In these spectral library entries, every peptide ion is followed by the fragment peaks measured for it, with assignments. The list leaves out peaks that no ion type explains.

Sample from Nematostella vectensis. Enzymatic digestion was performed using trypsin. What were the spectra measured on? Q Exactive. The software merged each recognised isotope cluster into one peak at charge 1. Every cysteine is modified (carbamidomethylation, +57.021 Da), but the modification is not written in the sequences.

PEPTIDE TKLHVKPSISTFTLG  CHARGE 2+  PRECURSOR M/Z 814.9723
120.0807	30	F immonium
189.1230	16	y2
230.1499	31	b2
290.1707	7	y3
325.2228	16	b3-H2O
343.2335	18	b3
452.2981	8	a4
480.2934	19	b4
551.3661	9	a5
579.3617	66	b5
587.8519	7	b11-H2O^2
596.8521	10	b11^2
661.3838	17	b12-H2O^2
707.4492	19	b6
1004.6320	23	b9
1174.6804	6	b11-H2O
1192.6969	13	b11
1339.7799	9	b12
1422.8080	100	b13-H2O
1440.8177	77	b13
1535.8928	32	b14-H2O
1553.9003	38	b14
Conf.: confident